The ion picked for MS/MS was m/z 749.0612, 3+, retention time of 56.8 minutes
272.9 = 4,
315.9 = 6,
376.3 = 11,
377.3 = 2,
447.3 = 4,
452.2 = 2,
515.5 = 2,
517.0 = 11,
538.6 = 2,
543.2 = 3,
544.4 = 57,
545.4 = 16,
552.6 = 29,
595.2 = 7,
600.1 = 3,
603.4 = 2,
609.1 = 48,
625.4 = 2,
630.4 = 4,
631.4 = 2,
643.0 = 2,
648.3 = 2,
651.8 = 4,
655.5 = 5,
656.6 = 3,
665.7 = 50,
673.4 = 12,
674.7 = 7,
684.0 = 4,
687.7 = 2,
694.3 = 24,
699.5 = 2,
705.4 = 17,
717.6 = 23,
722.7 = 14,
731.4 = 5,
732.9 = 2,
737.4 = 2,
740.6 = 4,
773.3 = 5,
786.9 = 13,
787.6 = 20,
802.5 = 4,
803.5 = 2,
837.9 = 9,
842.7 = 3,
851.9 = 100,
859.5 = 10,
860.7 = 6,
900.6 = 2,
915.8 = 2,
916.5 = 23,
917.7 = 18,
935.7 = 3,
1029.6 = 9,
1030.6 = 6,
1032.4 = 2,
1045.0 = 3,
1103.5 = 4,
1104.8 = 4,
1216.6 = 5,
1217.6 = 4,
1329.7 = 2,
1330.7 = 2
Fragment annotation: 376.3 (y1 +K[TMT6plex]) | 447.3 (y2 +A) | 544.4 (y3 +P) | 673.4 (y4 +E) | 802.5 (y5 +E) | 859.5 (y6 +G) | 916.5 (y7 +G) | 1029.6 (y8 +L) | 630.4 (b3 +[TMT6plex]-RED) | 315.9 (b3(2+)) | 452.2 (b6(2+) +GSE) | 1032.4 (b7 +E) | 517.0 (b7(2+)) | 1103.5 (b8 +A) | 552.6 (b8(2+)) | 1216.6 (b9 +I) | 609.1 (b9(2+)) | 1329.7 (b10 +L) | 665.7 (b10(2+)) | 694.3 (b11(2+) +G) | 722.7 (b12(2+) +G) | 786.9 (b13(2+) +E) | 851.9 (b14(2+) +E) | 655.5 (y4-18) | 377.3 (y1 M+1) | 545.4 (y3 M+1) | 631.4 (b3 M+1) | 803.5 (y5 M+1) | 860.7 (y6 M+1) | 1030.6 (y8 M+1) | 1217.6 (b9 M+1) | 1330.7 (b10 M+1)
Leading candidate: [TMT6plex]-REDGSEEAILGGEEPAK[TMT6plex]
Reliability: high, 99%
PTMs: a TMT 6/10/11-plex tag on the N-terminus and a TMT 6/10/11-plex tag on K17
Molecular formula: C89[13C]8H159N23[15N]2O35
Precursor mass error: -1.0 ppm
Share of listed intensity explained: 74%
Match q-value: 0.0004
Organism: Homo sapiens
Neutral mass: 2244.162 Da

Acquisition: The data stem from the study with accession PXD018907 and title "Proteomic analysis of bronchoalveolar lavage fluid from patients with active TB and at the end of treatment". The sample analysed here came from Homo sapiens. Recorded for this sample: material: bronchoalveolar lavage fluid supernatant; mixed groups: active TB pretreatment and end of treatment in one TMT set; extract: albumin and IgG depleted, C18 StageTip fractionated peptides; fraction: fraction 2. Proteins were proteolysed with trypsin. These are CID spectra acquired on Orbitrap Fusion Lumos. Fragment tolerance: 0.5 m/z.